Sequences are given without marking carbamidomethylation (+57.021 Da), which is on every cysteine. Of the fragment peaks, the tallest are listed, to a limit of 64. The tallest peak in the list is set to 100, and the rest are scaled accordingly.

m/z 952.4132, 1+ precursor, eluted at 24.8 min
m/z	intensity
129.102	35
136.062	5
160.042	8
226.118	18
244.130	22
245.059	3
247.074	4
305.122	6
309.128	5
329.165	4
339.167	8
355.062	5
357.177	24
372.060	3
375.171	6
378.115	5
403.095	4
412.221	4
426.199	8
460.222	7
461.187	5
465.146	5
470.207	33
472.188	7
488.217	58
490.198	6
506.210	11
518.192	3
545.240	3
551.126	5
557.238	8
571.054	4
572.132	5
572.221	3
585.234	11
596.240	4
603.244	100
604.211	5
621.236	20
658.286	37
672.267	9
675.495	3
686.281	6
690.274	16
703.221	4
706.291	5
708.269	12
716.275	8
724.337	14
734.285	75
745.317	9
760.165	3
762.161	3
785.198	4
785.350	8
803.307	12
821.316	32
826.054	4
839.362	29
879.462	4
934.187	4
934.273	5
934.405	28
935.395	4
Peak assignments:
596.240,y5
724.337,y6 +K
839.362,y7 +D
357.177,b3 +[+42.0106]-ADK
488.217,b4 +M
603.244,b5 +D
734.285,b6 +M
821.316,b7 +S
470.207,b4-H2O
585.234,b5-H2O
716.275,b6-H2O
803.307,b7-H2O
460.222,a4
706.291,a6
934.405,precursor-H2O
244.130,int. DK
247.074,int. MD
375.171,int. DKM
378.115,int. MDM
465.146,int. MDMS
490.198,int. DKMD
506.210,int. KMDM
935.395,precursor-H2O isotope
Ranking:
  [+42.0106]-ADKMDMSL (99%)
Formula: C38H65N9O15S2
Theoretical neutral mass: 951.4042 Da
Precursor error: +1.9 ppm
Measured neutral mass: 951.406 Da
Order not fixed by the main ion series: none

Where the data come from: The sample analysed here came from Homo sapiens. Experimental condition: strain: A375; material: melanoma cells; extract: MHC class I immunopeptides (mild acid elution); method: Orbitrap Astral, data dependent acquisition. No protease was added before measurement. Fragment ions were generated by HCD.